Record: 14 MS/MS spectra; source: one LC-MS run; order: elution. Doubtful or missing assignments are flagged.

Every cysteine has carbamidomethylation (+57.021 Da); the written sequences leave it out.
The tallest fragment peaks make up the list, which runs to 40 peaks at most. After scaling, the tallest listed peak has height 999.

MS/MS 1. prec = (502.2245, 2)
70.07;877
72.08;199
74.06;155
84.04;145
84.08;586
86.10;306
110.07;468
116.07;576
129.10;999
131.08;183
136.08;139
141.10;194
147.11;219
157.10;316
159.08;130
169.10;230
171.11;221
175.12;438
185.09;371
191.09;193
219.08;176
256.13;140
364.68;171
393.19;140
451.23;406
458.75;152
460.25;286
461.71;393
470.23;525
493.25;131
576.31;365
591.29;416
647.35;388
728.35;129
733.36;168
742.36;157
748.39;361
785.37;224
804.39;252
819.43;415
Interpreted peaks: no assignments
Top candidate: unknown

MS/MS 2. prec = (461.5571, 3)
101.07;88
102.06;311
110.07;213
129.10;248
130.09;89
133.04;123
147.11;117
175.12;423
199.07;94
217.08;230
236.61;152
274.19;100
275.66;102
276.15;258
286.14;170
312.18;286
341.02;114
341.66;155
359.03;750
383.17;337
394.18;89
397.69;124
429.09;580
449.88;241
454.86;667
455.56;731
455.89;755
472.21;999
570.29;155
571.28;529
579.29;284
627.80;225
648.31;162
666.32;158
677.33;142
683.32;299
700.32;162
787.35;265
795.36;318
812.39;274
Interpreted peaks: 175.12 (y1); 312.18 (y2); 472.21 (y3); 236.61 (y3++); 571.28 (y4); 286.14 (y4++); 700.32 (y5); 787.35 (y6); 394.18 (y6++); 570.29 (y9++); 627.80 (y10++); 812.39 (b7); 341.66 (y5-H2O++); 383.17 (b3-NH3); 579.29 (b5-NH3); 666.32 (b6-NH3); 795.36 (b7-NH3); 397.69 (b7-H2O++); 101.07 (a1); 455.56 (precursor-H2O+++); 455.89 (precursor-NH3+++); 199.07 (int SE-H2O); 217.08 (int SE); 102.06 (Imm-E); 110.07 (Imm-H); 133.04 (Imm-C(cam))
Top candidate: QN[Deamidated]RPVSEVCHR (prob. 99%)
Explained intensity: 66%; Backbone bonds with an ion: 8 of 10

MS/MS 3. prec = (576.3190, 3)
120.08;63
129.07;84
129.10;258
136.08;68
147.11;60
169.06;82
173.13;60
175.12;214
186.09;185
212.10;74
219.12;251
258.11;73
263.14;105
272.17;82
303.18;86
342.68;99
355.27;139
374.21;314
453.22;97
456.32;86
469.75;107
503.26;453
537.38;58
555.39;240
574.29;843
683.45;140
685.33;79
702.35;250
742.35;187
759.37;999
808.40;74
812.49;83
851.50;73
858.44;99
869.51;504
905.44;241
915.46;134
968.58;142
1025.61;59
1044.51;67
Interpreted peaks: 175.12 (y1); 303.18 (y2); 374.21 (y3); 503.26 (y4); 574.29 (y5); 702.35 (y6); 759.37 (y7); 858.44 (y8); 915.46 (y9); 1044.51 (y10); 355.27 (b3); 456.32 (b4); 555.39 (b5); 683.45 (b6); 812.49 (b7); 869.51 (b8); 968.58 (b9); 1025.61 (b10); 685.33 (y6-NH3); 342.68 (y6-H2O++); 742.35 (y7-NH3); 537.38 (b5-H2O); 851.50 (b8-H2O); 186.09 (int GQ); 258.11 (int QE)
Top candidate: K[Methyl]LVTVQEGVGQAEAQR (prob. 50%) / another sequence or form (prob. 50%)

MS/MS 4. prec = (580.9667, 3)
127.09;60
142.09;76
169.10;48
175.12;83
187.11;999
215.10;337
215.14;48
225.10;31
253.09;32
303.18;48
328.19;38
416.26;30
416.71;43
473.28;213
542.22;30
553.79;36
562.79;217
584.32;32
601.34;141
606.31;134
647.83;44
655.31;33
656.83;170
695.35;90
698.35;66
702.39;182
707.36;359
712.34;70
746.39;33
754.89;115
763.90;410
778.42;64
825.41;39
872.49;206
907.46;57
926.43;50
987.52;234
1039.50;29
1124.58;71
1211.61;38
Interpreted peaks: 175.12 (y1); 778.42 (y7); 907.46 (y8); 695.35 (b5); 416.71 (b6++)
Top candidate: RFDYIHEGAQIYAR selected as M+2 (prob. 55%) / another sequence or form (prob. 45%)

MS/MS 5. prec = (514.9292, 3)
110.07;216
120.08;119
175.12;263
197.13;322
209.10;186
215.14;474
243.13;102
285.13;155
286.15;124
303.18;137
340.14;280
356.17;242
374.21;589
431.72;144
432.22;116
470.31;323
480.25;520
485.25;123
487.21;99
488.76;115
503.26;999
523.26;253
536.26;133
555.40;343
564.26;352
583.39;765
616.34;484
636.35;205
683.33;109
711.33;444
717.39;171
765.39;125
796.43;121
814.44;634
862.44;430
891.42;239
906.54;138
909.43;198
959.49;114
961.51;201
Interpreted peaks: 175.12 (y1); 303.18 (y2); 432.22 (y3); 503.26 (y4); 616.34 (y5); 717.39 (y6); 814.44 (y7); 961.51 (y8); 243.13 (b2); 286.15 (y2-NH3); 485.25 (y4-H2O); 796.43 (y7-H2O); 564.26 (b5-H2O); 711.33 (b6-H2O); 909.43 (b8-H2O); 215.14 (a2); 209.10 (int AH); 285.13 (int HF); 340.14 (int MAH); 356.17 (int AHF); 487.21 (int MAHF); 110.07 (Imm-H); 120.08 (Imm-F)
Top candidate: ELMAHFPTLAT[Formyl]QR (prob. 90%)
Explained intensity: 56%; Backbone bonds with an ion: 9 of 12

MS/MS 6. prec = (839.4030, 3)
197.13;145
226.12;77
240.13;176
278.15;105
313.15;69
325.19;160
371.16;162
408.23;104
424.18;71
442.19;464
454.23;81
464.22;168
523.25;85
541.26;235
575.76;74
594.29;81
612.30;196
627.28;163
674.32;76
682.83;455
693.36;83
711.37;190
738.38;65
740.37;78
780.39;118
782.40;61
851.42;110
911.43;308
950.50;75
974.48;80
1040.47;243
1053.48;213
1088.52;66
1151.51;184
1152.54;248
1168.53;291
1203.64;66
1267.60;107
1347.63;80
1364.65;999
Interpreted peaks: 541.26 (y9++)
Top candidate: KAFEAVDFVVDVDDSYGQRAER (prob. 35%) / another sequence or form (prob. 65%)

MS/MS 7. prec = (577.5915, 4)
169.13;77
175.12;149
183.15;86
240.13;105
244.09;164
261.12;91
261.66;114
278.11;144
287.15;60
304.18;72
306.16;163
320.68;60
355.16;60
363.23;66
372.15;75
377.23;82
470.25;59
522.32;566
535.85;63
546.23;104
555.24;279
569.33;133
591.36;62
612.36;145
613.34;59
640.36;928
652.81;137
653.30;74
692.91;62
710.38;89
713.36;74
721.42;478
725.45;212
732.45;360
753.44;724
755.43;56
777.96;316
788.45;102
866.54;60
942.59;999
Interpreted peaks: no assignments
Top candidate: not identified

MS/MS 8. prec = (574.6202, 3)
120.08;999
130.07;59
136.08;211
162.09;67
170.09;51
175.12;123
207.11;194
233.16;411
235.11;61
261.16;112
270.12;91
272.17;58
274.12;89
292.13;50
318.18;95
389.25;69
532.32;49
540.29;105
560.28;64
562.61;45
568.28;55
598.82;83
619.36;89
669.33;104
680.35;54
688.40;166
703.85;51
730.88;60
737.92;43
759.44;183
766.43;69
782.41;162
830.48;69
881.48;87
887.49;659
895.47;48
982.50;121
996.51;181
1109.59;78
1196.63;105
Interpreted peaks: 175.12 (y1); 272.17 (y2); 532.32 (y4); 619.36 (y5); 766.43 (y6); 895.47 (y7); 982.50 (y8); 560.28 (y9++); 703.85 (y12++); 568.28 (precursor-H2O+++); 120.08 (Imm-F)
Top candidate: QWSSLHSEFSFLPR selected as M+1 (prob. 99%)
Explained intensity: 32%; Backbone bonds with an ion: 9 of 13

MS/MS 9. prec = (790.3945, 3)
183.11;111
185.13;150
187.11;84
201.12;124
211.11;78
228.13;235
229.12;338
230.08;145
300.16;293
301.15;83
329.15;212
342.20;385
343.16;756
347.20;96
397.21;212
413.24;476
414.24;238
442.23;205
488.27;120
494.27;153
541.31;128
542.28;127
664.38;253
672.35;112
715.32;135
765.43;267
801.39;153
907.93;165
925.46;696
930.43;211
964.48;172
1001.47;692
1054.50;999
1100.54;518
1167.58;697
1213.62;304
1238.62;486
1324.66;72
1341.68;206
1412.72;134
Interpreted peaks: no assignments
Top candidate: no peptide assigned

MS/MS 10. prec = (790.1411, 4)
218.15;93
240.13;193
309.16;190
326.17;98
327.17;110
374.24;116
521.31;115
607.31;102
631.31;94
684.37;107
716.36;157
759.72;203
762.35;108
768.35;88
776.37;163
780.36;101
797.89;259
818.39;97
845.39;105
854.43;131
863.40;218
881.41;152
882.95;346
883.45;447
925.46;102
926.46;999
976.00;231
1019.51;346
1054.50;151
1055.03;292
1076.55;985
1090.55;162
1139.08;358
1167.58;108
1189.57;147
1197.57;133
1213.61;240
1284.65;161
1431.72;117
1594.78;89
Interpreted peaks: 218.15 (y2); 374.24 (y4); 521.31 (y5); 684.37 (y6); 1076.55 (y10); 1213.61 (y11); 607.31 (y11++); 1284.65 (y12); 326.17 (b3-H2O); 240.13 (int PAA); 327.17 (int PAAS)
Top candidate: LTESYAM[Oxidation]TPAASVSGLYLAHPSAHYFGVAK selected as M+2 (prob. 70%) / LTESYAMTP[Oxidation]AASVSGLYLAHPSAHYFGVAK selected as M+2 (prob. 15%)
The fragments leave the site open.

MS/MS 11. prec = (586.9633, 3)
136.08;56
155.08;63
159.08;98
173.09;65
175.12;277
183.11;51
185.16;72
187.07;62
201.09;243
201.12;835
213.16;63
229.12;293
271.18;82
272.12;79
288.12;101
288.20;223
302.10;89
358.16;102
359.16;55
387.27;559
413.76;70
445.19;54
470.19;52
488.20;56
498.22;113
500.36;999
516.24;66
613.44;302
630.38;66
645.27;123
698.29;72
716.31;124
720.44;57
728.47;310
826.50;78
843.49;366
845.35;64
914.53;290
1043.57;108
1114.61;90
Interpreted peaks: no assignments
Top candidate: unassigned

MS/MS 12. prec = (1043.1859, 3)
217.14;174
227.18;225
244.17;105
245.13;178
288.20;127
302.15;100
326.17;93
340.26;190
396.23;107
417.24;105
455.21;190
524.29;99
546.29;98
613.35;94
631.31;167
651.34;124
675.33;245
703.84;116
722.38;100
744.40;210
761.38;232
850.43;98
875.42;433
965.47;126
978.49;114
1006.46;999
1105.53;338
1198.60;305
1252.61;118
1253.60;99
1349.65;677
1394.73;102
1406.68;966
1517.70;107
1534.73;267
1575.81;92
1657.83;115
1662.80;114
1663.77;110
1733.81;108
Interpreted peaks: 288.20 (y2); 417.24 (y3); 761.38 (y6); 875.42 (y7); 1006.46 (y8); 1105.53 (y9); 1252.61 (y10); 1349.65 (y11); 675.33 (y11++); 1406.68 (y12); 703.84 (y12++); 1534.73 (y13); 1662.80 (y14); 1733.81 (y15); 965.47 (y17++); 227.18 (b2); 744.40 (b7); 1198.60 (b11); 1394.73 (b13); 1517.70 (y13-NH3); 1575.81 (b15-H2O); 217.14 (int PF-CO); 245.13 (int PF); 302.15 (int GPF); 326.17 (int PID); 396.23 (int PVAQ); 455.21 (int PIDE); 651.34 (int PIDEPV)
Top candidate: LIVMSGE[Methyl]PIDEPVAQQGPFVMNTQDELR (prob. 40%) / another sequence or form (prob. 60%)

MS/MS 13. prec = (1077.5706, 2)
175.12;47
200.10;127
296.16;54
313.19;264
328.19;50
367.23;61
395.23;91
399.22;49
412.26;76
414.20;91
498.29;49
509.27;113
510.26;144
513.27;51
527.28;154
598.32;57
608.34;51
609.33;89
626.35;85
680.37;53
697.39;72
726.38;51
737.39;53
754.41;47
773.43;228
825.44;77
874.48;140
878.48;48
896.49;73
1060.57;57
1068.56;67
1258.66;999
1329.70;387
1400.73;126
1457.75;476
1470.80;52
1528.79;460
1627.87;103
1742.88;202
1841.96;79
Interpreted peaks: no assignments
Top candidate: unidentified

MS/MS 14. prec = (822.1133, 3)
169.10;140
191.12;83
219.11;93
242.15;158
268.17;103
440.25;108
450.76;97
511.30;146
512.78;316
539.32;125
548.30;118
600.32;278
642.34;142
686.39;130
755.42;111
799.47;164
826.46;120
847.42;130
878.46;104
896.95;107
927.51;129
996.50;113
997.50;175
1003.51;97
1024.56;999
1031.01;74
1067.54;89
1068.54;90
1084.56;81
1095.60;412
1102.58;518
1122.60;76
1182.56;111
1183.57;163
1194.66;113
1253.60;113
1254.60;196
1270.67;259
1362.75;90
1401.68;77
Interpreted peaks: no assignments
Top candidate: none found

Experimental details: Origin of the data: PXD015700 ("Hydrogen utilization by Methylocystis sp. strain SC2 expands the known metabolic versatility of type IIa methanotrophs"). Origin (species): Methylocystis hydrogenophila. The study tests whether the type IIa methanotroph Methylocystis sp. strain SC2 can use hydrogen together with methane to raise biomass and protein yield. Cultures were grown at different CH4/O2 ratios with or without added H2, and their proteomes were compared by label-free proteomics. Recorded for this sample: strain: SC2; material: cells. The protein sample was treated with trypsin for digestion. These spectra were measured on Q Exactive.